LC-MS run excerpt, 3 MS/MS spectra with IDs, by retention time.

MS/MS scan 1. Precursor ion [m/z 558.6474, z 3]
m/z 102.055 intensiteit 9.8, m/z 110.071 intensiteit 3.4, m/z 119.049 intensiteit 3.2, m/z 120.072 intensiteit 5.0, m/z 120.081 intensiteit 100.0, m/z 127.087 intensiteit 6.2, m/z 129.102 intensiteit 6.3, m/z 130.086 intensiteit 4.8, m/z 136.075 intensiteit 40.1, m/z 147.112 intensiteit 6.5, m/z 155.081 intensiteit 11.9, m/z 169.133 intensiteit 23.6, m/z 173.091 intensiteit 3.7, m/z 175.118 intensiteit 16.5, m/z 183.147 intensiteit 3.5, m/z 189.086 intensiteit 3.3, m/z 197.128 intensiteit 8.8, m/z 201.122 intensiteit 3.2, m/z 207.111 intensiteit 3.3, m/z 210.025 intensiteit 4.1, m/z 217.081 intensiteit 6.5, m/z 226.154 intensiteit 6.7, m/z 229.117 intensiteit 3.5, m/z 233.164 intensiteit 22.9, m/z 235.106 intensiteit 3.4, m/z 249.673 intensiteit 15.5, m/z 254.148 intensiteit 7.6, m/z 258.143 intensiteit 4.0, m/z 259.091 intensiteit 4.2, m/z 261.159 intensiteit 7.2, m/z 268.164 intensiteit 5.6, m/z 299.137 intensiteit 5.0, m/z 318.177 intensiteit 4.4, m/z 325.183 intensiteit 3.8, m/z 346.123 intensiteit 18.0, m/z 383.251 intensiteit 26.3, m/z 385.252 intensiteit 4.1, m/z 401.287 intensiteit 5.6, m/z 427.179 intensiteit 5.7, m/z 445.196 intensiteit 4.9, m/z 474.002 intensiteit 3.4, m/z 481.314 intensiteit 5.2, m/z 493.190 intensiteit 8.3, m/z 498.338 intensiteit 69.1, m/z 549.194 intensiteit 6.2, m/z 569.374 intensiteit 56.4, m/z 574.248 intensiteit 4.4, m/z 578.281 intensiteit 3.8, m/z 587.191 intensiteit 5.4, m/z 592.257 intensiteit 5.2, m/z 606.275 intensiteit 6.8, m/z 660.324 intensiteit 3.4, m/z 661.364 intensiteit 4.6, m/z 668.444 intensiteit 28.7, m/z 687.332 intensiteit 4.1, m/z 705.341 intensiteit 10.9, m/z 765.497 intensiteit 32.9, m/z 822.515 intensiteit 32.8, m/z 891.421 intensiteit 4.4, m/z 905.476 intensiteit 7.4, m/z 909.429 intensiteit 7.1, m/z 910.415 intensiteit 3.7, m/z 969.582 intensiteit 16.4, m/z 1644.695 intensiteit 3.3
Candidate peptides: {"IFSEEVFGPVAPLIR": 0.99}
Modifications: none; Theoretical neutral mass: 1672.9188 Da; Bond coverage: 10 of 14; Order not fixed by the main ion series: I1-F2, S3-E5
Fragment ions:
m/z 102.055 intensiteit 9.8 = imm E, m/z 110.071 intensiteit 3.4 = unknown, m/z 119.049 intensiteit 3.2 = unknown, m/z 120.072 intensiteit 5.0 = unknown, m/z 120.081 intensiteit 100.0 = imm F, m/z 127.087 intensiteit 6.2 = int GP-CO, m/z 129.102 intensiteit 6.3 = unknown, m/z 130.086 intensiteit 4.8 = unknown, m/z 136.075 intensiteit 40.1 = unknown, m/z 147.112 intensiteit 6.5 = unknown, m/z 155.081 intensiteit 11.9 = int GP, m/z 169.133 intensiteit 23.6 = int PV-CO, m/z 173.091 intensiteit 3.7 = unknown, m/z 175.118 intensiteit 16.5 = y1, m/z 183.147 intensiteit 3.5 = unknown, m/z 189.086 intensiteit 3.3 = int SE-CO, m/z 197.128 intensiteit 8.8 = int PV, m/z 201.122 intensiteit 3.2 = int EV-CO, m/z 207.111 intensiteit 3.3 = int FS-CO, m/z 210.025 intensiteit 4.1 = unknown, m/z 217.081 intensiteit 6.5 = int SE, m/z 226.154 intensiteit 6.7 = unknown, m/z 229.117 intensiteit 3.5 = int EV, m/z 233.164 intensiteit 22.9 = a2, m/z 235.106 intensiteit 3.4 = int FS, m/z 249.673 intensiteit 15.5 = y4^2+, m/z 254.148 intensiteit 7.6 = int GPV, m/z 258.143 intensiteit 4.0 = unknown, m/z 259.091 intensiteit 4.2 = int EE, m/z 261.159 intensiteit 7.2 = b2, m/z 268.164 intensiteit 5.6 = int PVA, m/z 299.137 intensiteit 5.0 = unknown, m/z 318.177 intensiteit 4.4 = unknown, m/z 325.183 intensiteit 3.8 = int GPVA, m/z 346.123 intensiteit 18.0 = int SEE, m/z 383.251 intensiteit 26.3 = y7^2+, m/z 385.252 intensiteit 4.1 = unknown, m/z 401.287 intensiteit 5.6 = y3, m/z 427.179 intensiteit 5.7 = unknown, m/z 445.196 intensiteit 4.9 = unknown, m/z 474.002 intensiteit 3.4 = unknown, m/z 481.314 intensiteit 5.2 = y4-NH3, m/z 493.190 intensiteit 8.3 = int FSEE, m/z 498.338 intensiteit 69.1 = y4, m/z 549.194 intensiteit 6.2 = unknown, m/z 569.374 intensiteit 56.4 = y5, m/z 574.248 intensiteit 4.4 = unknown, m/z 578.281 intensiteit 3.8 = a5, m/z 587.191 intensiteit 5.4 = unknown, m/z 592.257 intensiteit 5.2 = unknown, m/z 606.275 intensiteit 6.8 = b5, m/z 660.324 intensiteit 3.4 = unknown, m/z 661.364 intensiteit 4.6 = unknown, m/z 668.444 intensiteit 28.7 = y6, m/z 687.332 intensiteit 4.1 = b6-H2O, m/z 705.341 intensiteit 10.9 = b6, m/z 765.497 intensiteit 32.9 = y7, m/z 822.515 intensiteit 32.8 = y8, m/z 891.421 intensiteit 4.4 = b8-H2O, m/z 905.476 intensiteit 7.4 = unknown, m/z 909.429 intensiteit 7.1 = b8, m/z 910.415 intensiteit 3.7 = unknown, m/z 969.582 intensiteit 16.4 = y9, m/z 1644.695 intensiteit 3.3 = unknown

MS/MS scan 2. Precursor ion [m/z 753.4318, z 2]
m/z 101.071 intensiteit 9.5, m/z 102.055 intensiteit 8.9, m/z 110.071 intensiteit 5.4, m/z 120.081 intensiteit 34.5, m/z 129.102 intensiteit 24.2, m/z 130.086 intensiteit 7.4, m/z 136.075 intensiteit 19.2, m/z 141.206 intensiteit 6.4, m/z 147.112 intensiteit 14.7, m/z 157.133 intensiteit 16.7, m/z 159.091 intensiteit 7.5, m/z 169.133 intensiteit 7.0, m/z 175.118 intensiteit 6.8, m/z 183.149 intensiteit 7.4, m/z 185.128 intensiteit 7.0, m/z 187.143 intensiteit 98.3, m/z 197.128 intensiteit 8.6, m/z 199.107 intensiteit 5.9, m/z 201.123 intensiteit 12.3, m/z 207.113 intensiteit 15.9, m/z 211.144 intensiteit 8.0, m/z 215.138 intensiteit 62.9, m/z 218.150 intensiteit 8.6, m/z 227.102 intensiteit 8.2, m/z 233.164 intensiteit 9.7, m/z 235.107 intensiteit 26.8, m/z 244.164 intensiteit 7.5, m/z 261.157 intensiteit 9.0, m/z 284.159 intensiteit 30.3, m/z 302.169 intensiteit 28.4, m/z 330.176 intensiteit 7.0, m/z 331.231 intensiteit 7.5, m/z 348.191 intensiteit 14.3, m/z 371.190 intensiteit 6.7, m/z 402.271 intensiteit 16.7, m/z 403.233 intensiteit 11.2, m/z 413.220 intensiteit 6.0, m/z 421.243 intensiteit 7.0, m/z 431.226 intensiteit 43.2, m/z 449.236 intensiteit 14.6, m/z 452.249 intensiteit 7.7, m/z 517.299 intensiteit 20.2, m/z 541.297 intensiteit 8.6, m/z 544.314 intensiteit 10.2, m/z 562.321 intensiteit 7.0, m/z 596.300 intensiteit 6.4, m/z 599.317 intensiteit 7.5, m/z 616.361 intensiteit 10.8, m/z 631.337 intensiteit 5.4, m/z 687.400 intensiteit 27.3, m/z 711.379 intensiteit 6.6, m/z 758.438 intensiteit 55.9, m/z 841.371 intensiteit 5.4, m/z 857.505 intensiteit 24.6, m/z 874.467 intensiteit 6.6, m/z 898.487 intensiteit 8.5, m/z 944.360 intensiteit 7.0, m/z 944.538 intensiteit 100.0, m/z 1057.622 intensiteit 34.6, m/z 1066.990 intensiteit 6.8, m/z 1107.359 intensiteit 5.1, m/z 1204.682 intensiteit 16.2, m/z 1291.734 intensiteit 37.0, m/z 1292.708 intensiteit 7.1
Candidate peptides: {"TLSFISVAAVDALAK": 0.99}
Modifications: none; Theoretical neutral mass: 1504.8501 Da; Bond coverage: 13 of 14; Order not fixed by the main ion series: T1-L2
Fragment ions:
m/z 101.071 intensiteit 9.5 = unknown, m/z 102.055 intensiteit 8.9 = unknown, m/z 110.071 intensiteit 5.4 = unknown, m/z 120.081 intensiteit 34.5 = imm F, m/z 129.102 intensiteit 24.2 = y1-H2O, m/z 130.086 intensiteit 7.4 = y1-NH3, m/z 136.075 intensiteit 19.2 = unknown, m/z 141.206 intensiteit 6.4 = unknown, m/z 147.112 intensiteit 14.7 = y1, m/z 157.133 intensiteit 16.7 = int AL-CO, m/z 159.091 intensiteit 7.5 = unknown, m/z 169.133 intensiteit 7.0 = unknown, m/z 175.118 intensiteit 6.8 = unknown, m/z 183.149 intensiteit 7.4 = unknown, m/z 185.128 intensiteit 7.0 = int AL, m/z 187.143 intensiteit 98.3 = a2, m/z 197.128 intensiteit 8.6 = b2-H2O, m/z 199.107 intensiteit 5.9 = unknown, m/z 201.123 intensiteit 12.3 = y2-NH3, m/z 207.113 intensiteit 15.9 = int SF-CO, m/z 211.144 intensiteit 8.0 = unknown, m/z 215.138 intensiteit 62.9 = b2, m/z 218.150 intensiteit 8.6 = y2, m/z 227.102 intensiteit 8.2 = unknown, m/z 233.164 intensiteit 9.7 = int FI-CO, m/z 235.107 intensiteit 26.8 = int SF, m/z 244.164 intensiteit 7.5 = unknown, m/z 261.157 intensiteit 9.0 = int FI, m/z 284.159 intensiteit 30.3 = b3-H2O, m/z 302.169 intensiteit 28.4 = b3, m/z 330.176 intensiteit 7.0 = unknown, m/z 331.231 intensiteit 7.5 = y3, m/z 348.191 intensiteit 14.3 = int LSF, m/z 371.190 intensiteit 6.7 = int DALA, m/z 402.271 intensiteit 16.7 = y4, m/z 403.233 intensiteit 11.2 = unknown, m/z 413.220 intensiteit 6.0 = unknown, m/z 421.243 intensiteit 7.0 = a4, m/z 431.226 intensiteit 43.2 = b4-H2O, m/z 449.236 intensiteit 14.6 = b4, m/z 452.249 intensiteit 7.7 = unknown, m/z 517.299 intensiteit 20.2 = y5, m/z 541.297 intensiteit 8.6 = unknown, m/z 544.314 intensiteit 10.2 = b5-H2O, m/z 562.321 intensiteit 7.0 = b5, m/z 596.300 intensiteit 6.4 = unknown, m/z 599.317 intensiteit 7.5 = unknown, m/z 616.361 intensiteit 10.8 = y6, m/z 631.337 intensiteit 5.4 = b6-H2O, m/z 687.400 intensiteit 27.3 = y7, m/z 711.379 intensiteit 6.6 = unknown, m/z 758.438 intensiteit 55.9 = y8, m/z 841.371 intensiteit 5.4 = unknown, m/z 857.505 intensiteit 24.6 = y9, m/z 874.467 intensiteit 6.6 = unknown, m/z 898.487 intensiteit 8.5 = unknown, m/z 944.360 intensiteit 7.0 = unknown, m/z 944.538 intensiteit 100.0 = y10, m/z 1057.622 intensiteit 34.6 = y11, m/z 1066.990 intensiteit 6.8 = unknown, m/z 1107.359 intensiteit 5.1 = unknown, m/z 1204.682 intensiteit 16.2 = y12, m/z 1291.734 intensiteit 37.0 = y13, m/z 1292.708 intensiteit 7.1 = unknown

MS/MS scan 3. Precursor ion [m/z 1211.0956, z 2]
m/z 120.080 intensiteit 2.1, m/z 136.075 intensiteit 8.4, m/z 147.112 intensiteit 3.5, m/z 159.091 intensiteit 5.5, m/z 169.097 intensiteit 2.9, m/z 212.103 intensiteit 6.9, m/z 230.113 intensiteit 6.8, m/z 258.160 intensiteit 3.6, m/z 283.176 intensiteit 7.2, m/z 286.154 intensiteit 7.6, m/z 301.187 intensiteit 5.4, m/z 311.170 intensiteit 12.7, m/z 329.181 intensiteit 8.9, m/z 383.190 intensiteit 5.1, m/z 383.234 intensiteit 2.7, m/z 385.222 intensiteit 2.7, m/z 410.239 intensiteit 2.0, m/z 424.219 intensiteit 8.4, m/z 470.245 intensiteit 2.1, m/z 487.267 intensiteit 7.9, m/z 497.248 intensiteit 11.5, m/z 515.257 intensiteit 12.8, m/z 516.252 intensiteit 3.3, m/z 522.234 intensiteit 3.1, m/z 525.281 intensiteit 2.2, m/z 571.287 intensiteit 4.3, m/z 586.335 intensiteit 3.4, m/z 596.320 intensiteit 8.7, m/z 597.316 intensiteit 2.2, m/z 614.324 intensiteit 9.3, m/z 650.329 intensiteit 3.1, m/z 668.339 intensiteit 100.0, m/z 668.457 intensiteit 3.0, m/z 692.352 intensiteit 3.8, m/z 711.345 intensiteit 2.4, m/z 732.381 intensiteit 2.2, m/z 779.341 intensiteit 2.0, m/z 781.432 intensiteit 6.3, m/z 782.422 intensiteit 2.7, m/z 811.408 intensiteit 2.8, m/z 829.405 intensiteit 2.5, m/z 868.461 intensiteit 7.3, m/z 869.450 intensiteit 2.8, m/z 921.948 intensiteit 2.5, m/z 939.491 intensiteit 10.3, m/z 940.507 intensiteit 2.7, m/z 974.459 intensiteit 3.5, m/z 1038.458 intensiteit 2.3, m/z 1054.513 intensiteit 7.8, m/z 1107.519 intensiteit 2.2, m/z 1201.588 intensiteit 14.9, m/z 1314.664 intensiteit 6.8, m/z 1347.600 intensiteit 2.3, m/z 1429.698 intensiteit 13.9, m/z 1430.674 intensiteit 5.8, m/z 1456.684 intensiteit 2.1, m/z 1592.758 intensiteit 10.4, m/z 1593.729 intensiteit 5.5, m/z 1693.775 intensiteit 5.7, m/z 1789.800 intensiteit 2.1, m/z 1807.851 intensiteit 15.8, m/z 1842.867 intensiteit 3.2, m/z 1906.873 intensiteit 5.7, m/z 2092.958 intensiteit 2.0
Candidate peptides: {"AGTVWVNTYDIFDASIPFGGYK": 0.99}
Modifications: none; Theoretical neutral mass: 2420.1689 Da; Bond coverage: 16 of 21; Order not fixed by the main ion series: A1-T3, N7-T8, G19-Y21
Fragment ions:
m/z 120.080 intensiteit 2.1 = imm F, m/z 136.075 intensiteit 8.4 = imm Y, m/z 147.112 intensiteit 3.5 = y1, m/z 159.091 intensiteit 5.5 = imm W, m/z 169.097 intensiteit 2.9 = unknown, m/z 212.103 intensiteit 6.9 = b3-H2O, m/z 230.113 intensiteit 6.8 = b3, m/z 258.160 intensiteit 3.6 = int VW-CO, m/z 283.176 intensiteit 7.2 = unknown, m/z 286.154 intensiteit 7.6 = int VW, m/z 301.187 intensiteit 5.4 = a4, m/z 311.170 intensiteit 12.7 = b4-H2O, m/z 329.181 intensiteit 8.9 = b4, m/z 383.190 intensiteit 5.1 = unknown, m/z 383.234 intensiteit 2.7 = unknown, m/z 385.222 intensiteit 2.7 = int VWV, m/z 410.239 intensiteit 2.0 = unknown, m/z 424.219 intensiteit 8.4 = y4, m/z 470.245 intensiteit 2.1 = unknown, m/z 487.267 intensiteit 7.9 = a5, m/z 497.248 intensiteit 11.5 = b5-H2O, m/z 515.257 intensiteit 12.8 = b5, m/z 516.252 intensiteit 3.3 = unknown, m/z 522.234 intensiteit 3.1 = int PFGGY, m/z 525.281 intensiteit 2.2 = unknown, m/z 571.287 intensiteit 4.3 = y5, m/z 586.335 intensiteit 3.4 = a6, m/z 596.320 intensiteit 8.7 = b6-H2O, m/z 597.316 intensiteit 2.2 = unknown, m/z 614.324 intensiteit 9.3 = b6, m/z 650.329 intensiteit 3.1 = unknown, m/z 668.339 intensiteit 100.0 = y6, m/z 668.457 intensiteit 3.0 = unknown, m/z 692.352 intensiteit 3.8 = unknown, m/z 711.345 intensiteit 2.4 = b7-NH3, m/z 732.381 intensiteit 2.2 = unknown, m/z 779.341 intensiteit 2.0 = unknown, m/z 781.432 intensiteit 6.3 = y7, m/z 782.422 intensiteit 2.7 = unknown, m/z 811.408 intensiteit 2.8 = b8-H2O, m/z 829.405 intensiteit 2.5 = unknown, m/z 868.461 intensiteit 7.3 = y8, m/z 869.450 intensiteit 2.8 = unknown, m/z 921.948 intensiteit 2.5 = unknown, m/z 939.491 intensiteit 10.3 = y9, m/z 940.507 intensiteit 2.7 = unknown, m/z 974.459 intensiteit 3.5 = b9-H2O, m/z 1038.458 intensiteit 2.3 = unknown, m/z 1054.513 intensiteit 7.8 = y10, m/z 1107.519 intensiteit 2.2 = b10, m/z 1201.588 intensiteit 14.9 = y11, m/z 1314.664 intensiteit 6.8 = y12, m/z 1347.600 intensiteit 2.3 = unknown, m/z 1429.698 intensiteit 13.9 = y13, m/z 1430.674 intensiteit 5.8 = unknown, m/z 1456.684 intensiteit 2.1 = unknown, m/z 1592.758 intensiteit 10.4 = y14, m/z 1593.729 intensiteit 5.5 = unknown, m/z 1693.775 intensiteit 5.7 = unknown, m/z 1789.800 intensiteit 2.1 = unknown, m/z 1807.851 intensiteit 15.8 = y16, m/z 1842.867 intensiteit 3.2 = unknown, m/z 1906.873 intensiteit 5.7 = unknown, m/z 2092.958 intensiteit 2.0 = unknown

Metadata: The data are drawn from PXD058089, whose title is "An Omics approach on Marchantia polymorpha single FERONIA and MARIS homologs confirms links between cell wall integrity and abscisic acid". Species: Marchantia polymorpha. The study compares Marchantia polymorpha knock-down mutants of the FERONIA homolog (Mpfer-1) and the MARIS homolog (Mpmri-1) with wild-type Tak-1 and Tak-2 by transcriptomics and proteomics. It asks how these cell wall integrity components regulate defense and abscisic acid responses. Sample conditions: run type: fraction series; material: thallus with rhizoids; pooled conditions: Tak-1, Tak-2, Mpfer-1, Mpmri-1; extract: strong cation exchange fractionation; fraction: SCX fraction 8. Proteins were subjected to digestion with trypsin. The spectra come from Q Exactive Plus, and fragmentation was by HCD.